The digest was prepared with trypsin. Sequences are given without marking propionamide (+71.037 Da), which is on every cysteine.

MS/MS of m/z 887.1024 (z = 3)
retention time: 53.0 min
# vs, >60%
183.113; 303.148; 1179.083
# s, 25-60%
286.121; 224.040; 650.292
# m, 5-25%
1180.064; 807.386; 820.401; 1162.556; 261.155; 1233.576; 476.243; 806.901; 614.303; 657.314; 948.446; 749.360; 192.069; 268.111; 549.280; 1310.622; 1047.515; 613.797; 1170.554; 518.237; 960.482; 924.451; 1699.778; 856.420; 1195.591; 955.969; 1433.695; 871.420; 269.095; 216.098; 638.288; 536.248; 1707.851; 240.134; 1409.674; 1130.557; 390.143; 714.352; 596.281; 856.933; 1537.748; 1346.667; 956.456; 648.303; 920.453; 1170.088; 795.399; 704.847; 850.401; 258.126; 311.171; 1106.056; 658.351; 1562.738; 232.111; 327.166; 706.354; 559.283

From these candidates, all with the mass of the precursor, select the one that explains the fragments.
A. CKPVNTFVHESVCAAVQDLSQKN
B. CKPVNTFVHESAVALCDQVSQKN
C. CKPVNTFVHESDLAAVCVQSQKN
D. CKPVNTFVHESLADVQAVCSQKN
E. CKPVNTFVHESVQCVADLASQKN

(D)

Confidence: very high
Peak labels: 216.098 (int NT); 261.155 (y2); 286.121 (b2-NH3); 303.148 (b2); 311.171 (int PVN); 390.143 (int CSQ); 476.243 (y4); 518.237 (int CSQK); 549.280 (b9 2+); 559.283 (int PVNTF); 596.281 (b5-NH3); 613.797 (b10 2+); 614.303 (b10 2+ 13C); 648.303 (b11-H2O 2+); 650.292 (y5); 657.314 (b11 2+); 658.351 (int PVNTFV); 704.847 (b12-H2O 2+); 714.352 (b6); 749.360 (y6); 806.901 (b14 2+); 820.401 (y7); 850.401 (y15 2+); 856.420 (b15 2+); 920.453 (b16 2+); 948.446 (y8); 955.969 (b17 2+); 960.482 (b8); 1047.515 (y9); 1130.557 (y20 2+); 1162.556 (y10); 1170.088 (y21-H2O 2+); 1170.554 (y21-NH3 2+); 1179.083 (y21 2+); 1233.576 (y11); 1346.667 (y12); 1409.674 (b12-NH3); 1433.695 (y13); 1562.738 (y14); 1699.778 (y15)